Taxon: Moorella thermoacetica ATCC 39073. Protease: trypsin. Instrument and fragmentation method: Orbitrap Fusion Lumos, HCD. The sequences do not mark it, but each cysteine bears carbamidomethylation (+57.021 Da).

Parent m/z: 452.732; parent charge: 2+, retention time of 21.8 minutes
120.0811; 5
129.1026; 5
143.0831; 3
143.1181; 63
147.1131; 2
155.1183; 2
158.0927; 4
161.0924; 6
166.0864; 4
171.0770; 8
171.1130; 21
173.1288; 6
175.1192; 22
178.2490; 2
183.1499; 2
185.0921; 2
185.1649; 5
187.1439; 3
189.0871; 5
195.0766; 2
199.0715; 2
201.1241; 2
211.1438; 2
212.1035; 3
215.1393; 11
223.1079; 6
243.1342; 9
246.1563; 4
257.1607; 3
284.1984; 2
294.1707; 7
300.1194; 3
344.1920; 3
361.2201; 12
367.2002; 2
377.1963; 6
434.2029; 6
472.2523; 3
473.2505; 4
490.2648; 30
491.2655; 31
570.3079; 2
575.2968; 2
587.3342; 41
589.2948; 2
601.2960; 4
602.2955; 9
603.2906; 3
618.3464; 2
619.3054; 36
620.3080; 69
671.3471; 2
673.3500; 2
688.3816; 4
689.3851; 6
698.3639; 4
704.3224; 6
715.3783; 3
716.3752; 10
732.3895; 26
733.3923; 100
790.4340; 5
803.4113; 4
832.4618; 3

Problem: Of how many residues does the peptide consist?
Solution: Its length is 8 residues.

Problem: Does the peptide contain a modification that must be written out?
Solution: No, none to report.

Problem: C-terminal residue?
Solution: Arginine, symbol R.

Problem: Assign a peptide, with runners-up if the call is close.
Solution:
  TSEPLMAR (confidence 99%)

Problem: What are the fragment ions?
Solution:
mz,ion
175.1192,y(1)
246.1563,y(2)
377.1963,y(3)
587.3342,y(5)
294.1707,y(5)++
716.3752,y(6)
803.4113,y(7)
189.0871,b(2)
158.0927,y(1)-NH3
473.2505,y(4)-NH3
570.3079,y(5)-NH3
698.3639,y(6)-H2O
171.0770,b(2)-H2O
300.1194,b(3)-H2O
161.0924,a(2)
Probable second peptide in the scan: AVIEESVR (2+), giving b(2) 171.1130, b(3) 284.1984, y(3) 361.2201, y(4) 490.2648, y(5) 619.3054, y(6) 732.3895